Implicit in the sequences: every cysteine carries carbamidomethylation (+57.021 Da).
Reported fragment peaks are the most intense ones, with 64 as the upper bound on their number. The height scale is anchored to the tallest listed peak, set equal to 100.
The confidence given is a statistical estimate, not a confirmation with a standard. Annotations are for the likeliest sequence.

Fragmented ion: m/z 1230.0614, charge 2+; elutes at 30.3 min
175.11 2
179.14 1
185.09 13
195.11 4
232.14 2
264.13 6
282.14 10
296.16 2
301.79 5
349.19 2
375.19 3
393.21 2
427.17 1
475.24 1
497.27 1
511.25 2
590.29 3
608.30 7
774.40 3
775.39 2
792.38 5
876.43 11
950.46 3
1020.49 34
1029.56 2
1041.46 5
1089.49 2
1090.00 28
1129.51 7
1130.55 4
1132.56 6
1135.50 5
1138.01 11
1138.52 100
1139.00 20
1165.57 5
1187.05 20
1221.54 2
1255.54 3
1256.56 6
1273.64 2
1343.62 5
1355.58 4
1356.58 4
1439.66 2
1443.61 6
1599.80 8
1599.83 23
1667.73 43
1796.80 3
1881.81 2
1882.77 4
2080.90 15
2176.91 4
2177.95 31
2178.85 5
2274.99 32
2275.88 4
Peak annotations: [(175.11, "y(1)"), (185.09, "b(2)"), (232.14, "y(2)"), (264.13, "b(3)-H2O"), (282.14, "b(3)"), (296.16, "int PPT"), (393.21, "int PPPT"), (608.30, "int PPPTSQ"), (792.38, "b(8)"), (876.43, "y(7)"), (1020.49, "y(9)"), (1089.49, "y(20)(2+)"), (1129.51, "y(21)-NH3(2+)"), (1135.50, "y(10)"), (1138.01, "y(21)(2+)"), (1221.54, "precursor-NH3(2+)"), (1355.58, "y(12)"), (1356.58, "y(12) iso1"), (1439.66, "b(14)"), (1667.73, "y(15)"), (2080.90, "y(19)"), (2177.95, "y(20)"), (2274.99, "y(21)")]
First choice: SPPPPTSQPQSGYDGSPYQQQGR [good]
Modified residues: none | Formula: C105H155N31O38 | Bonds covered: 10 of 22 | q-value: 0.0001 | Neutral mass: 2458.108 Da | Order taken from the database: S1-P2, P5-Q8, P9-S11, G12-Y13, G15-S16, P17-Q21

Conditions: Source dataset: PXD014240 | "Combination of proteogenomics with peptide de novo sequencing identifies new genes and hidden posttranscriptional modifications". Species: Sordaria macrospora. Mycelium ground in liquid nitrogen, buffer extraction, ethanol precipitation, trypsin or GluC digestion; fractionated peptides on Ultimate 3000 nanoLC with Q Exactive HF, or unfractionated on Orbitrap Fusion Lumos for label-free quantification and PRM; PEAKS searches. Conditions of this sample: strain: R19027 (wild type); genotype: wild type; genome: PRJNA391581; material: mycelium; time: 7 days; medium: BMM liquid medium; method: trypsin digestion, pH 8. The proteins were cleaved with trypsin.